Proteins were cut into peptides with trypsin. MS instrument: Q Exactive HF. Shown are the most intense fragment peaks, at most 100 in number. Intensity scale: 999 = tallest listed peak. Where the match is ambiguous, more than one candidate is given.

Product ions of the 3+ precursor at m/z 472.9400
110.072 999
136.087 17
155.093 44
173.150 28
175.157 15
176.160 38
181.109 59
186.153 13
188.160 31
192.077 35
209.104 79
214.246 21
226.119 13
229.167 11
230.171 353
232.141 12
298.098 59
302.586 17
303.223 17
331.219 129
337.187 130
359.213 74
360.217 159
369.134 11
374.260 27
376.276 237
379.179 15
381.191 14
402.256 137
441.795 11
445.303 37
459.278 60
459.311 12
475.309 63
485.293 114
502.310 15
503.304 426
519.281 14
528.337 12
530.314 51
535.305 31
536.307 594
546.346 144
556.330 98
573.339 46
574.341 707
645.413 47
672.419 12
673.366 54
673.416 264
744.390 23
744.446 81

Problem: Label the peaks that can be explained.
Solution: y1 +K(tmt) (376.276), y2 +C(cam) (536.307), y3 +H (673.366), y3^2+ (337.187), b1 +(tmt)-T (331.219), b2 +A (402.256), b3 +T (503.304), b4 +A (574.341), b5 +V (673.416), b6 +A (744.446), y2-NH3 (519.281), b3-H2O (485.293), b4-H2O (556.330), a1 (303.223), a2 (374.260), a3 (475.309), a4 (546.346), a5 (645.413), internal AH-CO (181.109), internal AH (209.104), internal HC(cam) (298.098), internal AHC(cam) (369.134), imm. H (110.072), whole tag (230.171)

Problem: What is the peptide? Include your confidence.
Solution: (tmt)-TATAVAHC(cam)K(tmt)
Est. probability: 99%